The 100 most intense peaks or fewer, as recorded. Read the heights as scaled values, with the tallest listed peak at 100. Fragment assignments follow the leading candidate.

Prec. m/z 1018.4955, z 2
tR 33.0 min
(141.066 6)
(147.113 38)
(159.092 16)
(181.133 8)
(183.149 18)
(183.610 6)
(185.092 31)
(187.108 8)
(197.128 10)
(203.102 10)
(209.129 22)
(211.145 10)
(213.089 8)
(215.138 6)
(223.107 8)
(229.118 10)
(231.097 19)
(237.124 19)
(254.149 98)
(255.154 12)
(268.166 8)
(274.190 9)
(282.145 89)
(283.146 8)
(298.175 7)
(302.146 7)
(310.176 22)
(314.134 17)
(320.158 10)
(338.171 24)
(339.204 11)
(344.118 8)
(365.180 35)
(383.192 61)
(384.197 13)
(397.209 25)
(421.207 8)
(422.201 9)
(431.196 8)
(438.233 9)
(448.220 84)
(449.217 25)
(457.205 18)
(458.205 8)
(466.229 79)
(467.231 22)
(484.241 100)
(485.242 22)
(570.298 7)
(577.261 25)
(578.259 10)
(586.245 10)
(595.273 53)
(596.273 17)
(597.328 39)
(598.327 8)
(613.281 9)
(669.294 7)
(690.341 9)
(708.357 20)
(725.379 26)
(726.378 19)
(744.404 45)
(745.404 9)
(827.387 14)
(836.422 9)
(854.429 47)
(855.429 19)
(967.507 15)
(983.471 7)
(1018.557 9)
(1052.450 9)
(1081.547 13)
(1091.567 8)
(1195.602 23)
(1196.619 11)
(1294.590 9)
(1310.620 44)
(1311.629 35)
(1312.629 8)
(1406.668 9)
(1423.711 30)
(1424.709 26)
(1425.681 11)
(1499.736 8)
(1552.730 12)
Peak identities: -
Possible sequences: unassigned

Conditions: Taxonomy: Mus musculus. Experimental condition: strain: C2C12; material: differentiated myotubes, mitochondrial fraction; treatment: pulsed SILAC heavy arginine and lysine; time: 7 hours labelling. Proteins were proteolysed with trypsin. Mass spectrometer: Q Exactive. Fragmentation method: HCD.